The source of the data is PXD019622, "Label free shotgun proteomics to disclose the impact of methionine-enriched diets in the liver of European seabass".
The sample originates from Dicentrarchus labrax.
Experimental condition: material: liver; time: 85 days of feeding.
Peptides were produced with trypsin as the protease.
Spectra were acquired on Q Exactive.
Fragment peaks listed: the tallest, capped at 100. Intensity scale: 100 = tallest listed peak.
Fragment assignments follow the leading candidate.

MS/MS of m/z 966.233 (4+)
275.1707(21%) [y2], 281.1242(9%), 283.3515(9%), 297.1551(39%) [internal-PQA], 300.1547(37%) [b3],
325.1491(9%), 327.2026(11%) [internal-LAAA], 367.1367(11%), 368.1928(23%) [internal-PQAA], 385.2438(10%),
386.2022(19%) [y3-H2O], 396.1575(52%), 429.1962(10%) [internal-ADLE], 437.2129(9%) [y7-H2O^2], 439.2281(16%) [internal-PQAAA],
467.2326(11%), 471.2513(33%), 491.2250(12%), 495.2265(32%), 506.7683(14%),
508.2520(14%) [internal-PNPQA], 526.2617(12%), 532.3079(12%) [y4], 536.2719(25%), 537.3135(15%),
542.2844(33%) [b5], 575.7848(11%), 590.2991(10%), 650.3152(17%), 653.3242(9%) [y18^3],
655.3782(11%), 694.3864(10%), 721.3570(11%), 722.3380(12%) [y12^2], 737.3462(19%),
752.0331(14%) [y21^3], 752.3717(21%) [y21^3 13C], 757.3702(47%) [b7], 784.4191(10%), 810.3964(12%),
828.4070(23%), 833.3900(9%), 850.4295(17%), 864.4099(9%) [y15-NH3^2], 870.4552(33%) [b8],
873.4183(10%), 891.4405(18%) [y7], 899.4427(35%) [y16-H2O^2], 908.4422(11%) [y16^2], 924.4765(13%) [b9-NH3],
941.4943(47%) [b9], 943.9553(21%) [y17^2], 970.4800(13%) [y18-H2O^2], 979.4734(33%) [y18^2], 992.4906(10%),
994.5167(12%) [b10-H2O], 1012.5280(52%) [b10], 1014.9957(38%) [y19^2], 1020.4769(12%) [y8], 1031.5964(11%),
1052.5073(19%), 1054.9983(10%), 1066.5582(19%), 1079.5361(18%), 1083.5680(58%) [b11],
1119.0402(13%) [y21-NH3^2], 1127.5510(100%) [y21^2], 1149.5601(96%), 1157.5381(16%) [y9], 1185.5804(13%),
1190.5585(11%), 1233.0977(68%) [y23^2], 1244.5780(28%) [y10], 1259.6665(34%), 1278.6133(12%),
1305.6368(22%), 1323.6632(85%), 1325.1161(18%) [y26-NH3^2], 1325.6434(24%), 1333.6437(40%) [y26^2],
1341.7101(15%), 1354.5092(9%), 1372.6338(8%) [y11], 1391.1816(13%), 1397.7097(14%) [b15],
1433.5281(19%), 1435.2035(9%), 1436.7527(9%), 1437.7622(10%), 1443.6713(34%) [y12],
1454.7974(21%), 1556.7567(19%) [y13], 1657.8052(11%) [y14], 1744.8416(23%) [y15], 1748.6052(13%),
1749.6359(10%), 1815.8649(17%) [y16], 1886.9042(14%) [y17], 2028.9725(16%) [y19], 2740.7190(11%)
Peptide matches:
* IADLESQLAAALGGSPNPQAAAASTLAQSHEETEKEQK - confident
PTMs: none
Molecular formula: C162H265N47O62
Monoisotopic mass: 3860.9028 Da
Explained intensity: 56%
Protein match: Protein phosphatase 1 regulatory subunit 21 (ppp1r21, A0A8C4EMT4)
Location: 600-637
Taxon: Dicentrarchus labrax
Stretches of unproven order: I1-D3, L4-E5, S6-Q7, G13-S15, P16-N17, P18-Q19, E32-E34, K35-E36, Q37-K38